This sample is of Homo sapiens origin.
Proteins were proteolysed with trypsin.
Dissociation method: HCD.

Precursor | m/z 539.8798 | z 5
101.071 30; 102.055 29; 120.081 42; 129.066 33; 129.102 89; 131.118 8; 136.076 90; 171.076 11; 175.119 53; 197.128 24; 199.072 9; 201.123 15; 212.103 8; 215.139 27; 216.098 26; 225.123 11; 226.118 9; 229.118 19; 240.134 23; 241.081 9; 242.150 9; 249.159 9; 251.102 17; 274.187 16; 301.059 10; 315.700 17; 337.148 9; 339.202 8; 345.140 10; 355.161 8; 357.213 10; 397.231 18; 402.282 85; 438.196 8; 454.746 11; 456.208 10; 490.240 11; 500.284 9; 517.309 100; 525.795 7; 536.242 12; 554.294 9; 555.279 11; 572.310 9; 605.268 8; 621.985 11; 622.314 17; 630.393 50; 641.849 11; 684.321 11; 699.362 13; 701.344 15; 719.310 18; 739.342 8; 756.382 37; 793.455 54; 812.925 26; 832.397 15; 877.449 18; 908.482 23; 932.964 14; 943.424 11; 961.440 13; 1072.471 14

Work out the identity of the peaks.
ion	m/z
y1 +R	175.12
y2 +V	274.19
y3 +K	402.28
y4 +D	517.31
y5 +I	630.39
y5^2	315.70
y6 +Y	793.46
y6^2	397.23
y7 +N(+0.98)	908.48
y7^2	454.75
y10^2 +RFA	641.85
y11^2 +D	699.36
y12^2 +N	756.38
y13^2 +L	812.93
y14^2 +E	877.45
b2 +TN	216.10
b3 +E	345.14
b6 +KVE	701.34
y4-NH3	500.28
y15-NH3^2	932.96
b2-NH3	199.07
b4-NH3	456.21
b5-H2O	554.29
b5-NH3	555.28
b6-NH3	684.32
internal VE-CO	201.12
internal VE	229.12
internal LQ	242.15
internal EKV-H2O	339.20
internal EKV	357.21
internal DRFA	490.24
Imm-Q	101.07
Imm-E	102.06
Imm-F	120.08
Imm-Y	136.08

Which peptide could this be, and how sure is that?
TNEKVELQELNDRFAN(+0.98)YIDKVR
Est. probability: 99%
Could also be: -